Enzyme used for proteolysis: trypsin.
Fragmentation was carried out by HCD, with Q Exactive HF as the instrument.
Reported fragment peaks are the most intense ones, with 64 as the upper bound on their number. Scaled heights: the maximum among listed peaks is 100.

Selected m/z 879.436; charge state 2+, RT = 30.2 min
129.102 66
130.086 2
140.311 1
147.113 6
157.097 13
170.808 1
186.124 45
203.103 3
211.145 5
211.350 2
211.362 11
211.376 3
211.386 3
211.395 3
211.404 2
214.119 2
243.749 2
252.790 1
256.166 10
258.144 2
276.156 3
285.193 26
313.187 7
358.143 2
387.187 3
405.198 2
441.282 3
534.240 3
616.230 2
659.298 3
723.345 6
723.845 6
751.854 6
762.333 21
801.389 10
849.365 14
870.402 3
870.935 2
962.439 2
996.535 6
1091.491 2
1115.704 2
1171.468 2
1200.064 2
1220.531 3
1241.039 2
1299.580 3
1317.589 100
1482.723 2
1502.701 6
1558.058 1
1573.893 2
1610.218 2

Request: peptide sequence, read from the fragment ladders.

Neutral precursor mass: 1756.857 Da, from m/z 879.436 at charge 2+.

y ions, from the C-terminus, starting at water plus a proton (19.018):
y1 147.113: +128.095 = K
y2 276.156: +129.043 = E
y3 405.198: +129.042 = E
y4 534.240: +129.042 = E
y6 762.333: +228.093 = a gap that may be D + L/I, or E + V, or M + P, or N + N (this step gives no order)
y7 849.365: +87.032 = S
y9 1091.491: +242.126 = a gap that may be E + L/I, or K + N (this step gives no order)
y10 1220.531: +129.040 = E
y11 1317.589: +97.058 = P
y13 1502.701: +185.112 = a gap that may be G + K (this step gives no order)
Beyond the last y ion, up to the whole peptide (MH+): 255.16 = a gap that may be R + V (this step gives no order)

b series | from N-terminus | start H+ (1.007):
b(n) 157.097: +156.090 = a gap that may be R, or G + V (this step gives no order)
b(n) 256.166: +99.069 = V
b(n) 313.187: +57.021 = G
b(n) 441.282: +128.095 = K
b(n) 996.535: +555.253 = a gap, left open
b(n) 1482.723: +486.188 = a gap, left open
Step from the last b ion to MH+ less water: 257.13 = a gap that may be A + W, or E + K, or R + T (this step gives no order)

These singly charged ions give only part of the sequence: (156.090 Da)VGKPE(242.126 Da)S(228.093 Da)EEEK.

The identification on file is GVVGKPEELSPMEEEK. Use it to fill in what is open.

156.090 = GV (calculated 156.090)
242.126 = EL (calculated 242.127)
228.093 = PM (calculated 228.093)
The peptide's calculated mass is 1756.855 Da.

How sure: 99%
Matched peaks:
- y1, 147.11
- y2, 276.16
- y3, 405.20
- y4, 534.24
- y6, 762.33
- y7, 849.37
- y9, 1091.49
- y10, 1220.53
- y11, 1317.59
- y11++, 659.30
- y12++, 723.35
- y13, 1502.70
- y13++, 751.85
- y14++, 801.39
- b2, 157.10
- b3, 256.17
- b4, 313.19
- b5, 441.28
- b10, 996.54
- b14, 1482.72
- y1-NH3, 130.09
- y2-H2O, 258.14
- y3-H2O, 387.19
- y11-H2O, 1299.58
- a2, 129.10
- a4, 285.19
- int. GK, 186.12
- int. PME, 358.14
- int. PMEEE, 616.23
- y12++ iso1, 723.85